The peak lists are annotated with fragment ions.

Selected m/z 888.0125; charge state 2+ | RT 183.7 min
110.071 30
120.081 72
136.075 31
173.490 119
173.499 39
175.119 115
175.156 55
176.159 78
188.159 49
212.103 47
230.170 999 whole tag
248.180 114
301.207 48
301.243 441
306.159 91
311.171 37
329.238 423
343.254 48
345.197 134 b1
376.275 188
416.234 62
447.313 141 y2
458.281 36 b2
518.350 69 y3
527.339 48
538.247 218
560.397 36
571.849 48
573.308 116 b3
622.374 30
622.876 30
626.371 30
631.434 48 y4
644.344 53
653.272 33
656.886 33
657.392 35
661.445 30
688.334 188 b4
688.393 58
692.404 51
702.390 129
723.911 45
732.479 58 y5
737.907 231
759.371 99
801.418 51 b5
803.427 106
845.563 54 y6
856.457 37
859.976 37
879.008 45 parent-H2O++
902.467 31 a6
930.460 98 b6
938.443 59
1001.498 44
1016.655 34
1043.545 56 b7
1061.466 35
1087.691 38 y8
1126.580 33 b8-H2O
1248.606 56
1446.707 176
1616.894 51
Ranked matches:
1. [TMT6plex]-DIDDLELTLAK[TMT6plex]A | 0.99
Mods: a TMT 6/10/11-plex tag on the N-terminus and a TMT 6/10/11-plex tag on K11 | Calculated mass: 1774.0130 Da | Explained intensity: 36% | Bond coverage: 10 of 11 | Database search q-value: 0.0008 | Measured neutral mass: 1774.010 Da | Order not fixed by the main ion series: K11-A12

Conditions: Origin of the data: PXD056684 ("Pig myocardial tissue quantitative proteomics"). The biological source of the sample is Sus scrofa domesticus. The sample: strain: Large White; material: myocardial tissue. Peptides were generated by digestion with trypsin. Precursors were fragmented using HCD; instrument: Orbitrap Fusion.